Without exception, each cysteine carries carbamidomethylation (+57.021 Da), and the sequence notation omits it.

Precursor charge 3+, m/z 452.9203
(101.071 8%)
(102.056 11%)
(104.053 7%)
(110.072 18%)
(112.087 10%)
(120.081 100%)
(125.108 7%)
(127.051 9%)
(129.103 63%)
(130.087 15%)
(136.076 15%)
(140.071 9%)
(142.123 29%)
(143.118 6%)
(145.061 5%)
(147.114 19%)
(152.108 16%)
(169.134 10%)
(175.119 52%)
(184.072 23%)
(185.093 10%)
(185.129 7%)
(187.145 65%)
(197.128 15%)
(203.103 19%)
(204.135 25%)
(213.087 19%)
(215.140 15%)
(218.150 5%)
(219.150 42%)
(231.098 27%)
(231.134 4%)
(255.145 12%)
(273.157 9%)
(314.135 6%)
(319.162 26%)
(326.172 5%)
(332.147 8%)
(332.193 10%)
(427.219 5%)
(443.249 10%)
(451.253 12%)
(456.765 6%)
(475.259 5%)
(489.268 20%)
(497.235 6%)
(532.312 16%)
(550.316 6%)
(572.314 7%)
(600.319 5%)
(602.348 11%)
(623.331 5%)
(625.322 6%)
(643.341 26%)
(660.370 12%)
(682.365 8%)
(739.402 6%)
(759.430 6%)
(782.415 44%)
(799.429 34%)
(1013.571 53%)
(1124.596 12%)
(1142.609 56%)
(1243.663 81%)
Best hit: LTETITMVHRR
Confidence: 99%
PTMs: none
Bond coverage: 5 of 10
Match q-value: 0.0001
Stretches of unproven order: I5-R10
Fragment ions:
(101.071 8%) unassigned
(102.056 11%) E immonium
(104.053 7%) M immonium
(110.072 18%) H immonium
(112.087 10%) R-17 immonium
(120.081 100%) unassigned
(125.108 7%) unassigned
(127.051 9%) unassigned
(129.103 63%) unassigned
(130.087 15%) unassigned
(136.076 15%) unassigned
(140.071 9%) unassigned
(142.123 29%) unassigned
(143.118 6%) unassigned
(145.061 5%) unassigned
(147.114 19%) unassigned
(152.108 16%) unassigned
(169.134 10%) unassigned
(175.119 52%) y1
(184.072 23%) unassigned
(185.093 10%) unassigned
(185.129 7%) unassigned
(187.145 65%) a2
(197.128 15%) b2-18
(203.103 19%) unassigned
(204.135 25%) unassigned
(213.087 19%) unassigned
(215.140 15%) b2
(218.150 5%) unassigned
(219.150 42%) unassigned
(231.098 27%) unassigned
(231.134 4%) unassigned
(255.145 12%) unassigned
(273.157 9%) unassigned
(314.135 6%) TET-18 internal
(319.162 26%) unassigned
(326.172 5%) b3-18
(332.147 8%) TET internal
(332.193 10%) unassigned
(427.219 5%) b4-18
(443.249 10%) unassigned
(451.253 12%) y3-17
(456.765 6%) y7^2
(475.259 5%) unassigned
(489.268 20%) unassigned
(497.235 6%) unassigned
(532.312 16%) unassigned
(550.316 6%) unassigned
(572.314 7%) unassigned
(600.319 5%) unassigned
(602.348 11%) unassigned
(623.331 5%) unassigned
(625.322 6%) unassigned
(643.341 26%) unassigned
(660.370 12%) unassigned
(682.365 8%) unassigned
(739.402 6%) unassigned
(759.430 6%) unassigned
(782.415 44%) y6-17
(799.429 34%) unassigned
(1013.571 53%) y8
(1124.596 12%) y9-18
(1142.609 56%) y9
(1243.663 81%) y10

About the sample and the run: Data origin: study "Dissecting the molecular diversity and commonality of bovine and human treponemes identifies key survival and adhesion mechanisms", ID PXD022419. Sample details: material: cell pellet. The digest was prepared with trypsin. The instrument was Q Exactive.